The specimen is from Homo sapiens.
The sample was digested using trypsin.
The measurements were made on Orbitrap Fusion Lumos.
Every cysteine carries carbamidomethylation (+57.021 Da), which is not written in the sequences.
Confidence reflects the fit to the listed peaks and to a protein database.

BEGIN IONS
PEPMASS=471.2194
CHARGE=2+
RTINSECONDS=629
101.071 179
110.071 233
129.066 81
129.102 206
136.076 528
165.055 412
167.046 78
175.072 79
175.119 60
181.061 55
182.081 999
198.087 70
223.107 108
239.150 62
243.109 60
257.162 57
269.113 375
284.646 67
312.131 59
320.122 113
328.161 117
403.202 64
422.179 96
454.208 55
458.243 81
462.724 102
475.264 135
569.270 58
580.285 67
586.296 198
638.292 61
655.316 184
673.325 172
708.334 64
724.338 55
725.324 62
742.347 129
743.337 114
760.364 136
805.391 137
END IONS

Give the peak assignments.
182.081 -> y(1), 269.113 -> y(2), 257.162 -> b(2), 458.243 -> b(5), 586.296 -> b(6), 673.325 -> b(7), 760.364 -> b(8), 239.150 -> b(2)-H2O, 569.270 -> b(6)-NH3, 284.646 -> b(6)-H2O++, 655.316 -> b(7)-H2O, 328.161 -> b(7)-H2O++, 742.347 -> b(8)-H2O, 743.337 -> b(8)-NH3, 175.072 -> SS internal, 243.109 -> QGG internal, 101.071 -> imm. Q, 136.076 -> imm. Y

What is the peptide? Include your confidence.
KQGGSQSSY
Match confidence: confident, 99%

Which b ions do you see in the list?
b2, b5, b6, b7 and b8.

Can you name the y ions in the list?
y1 and y2.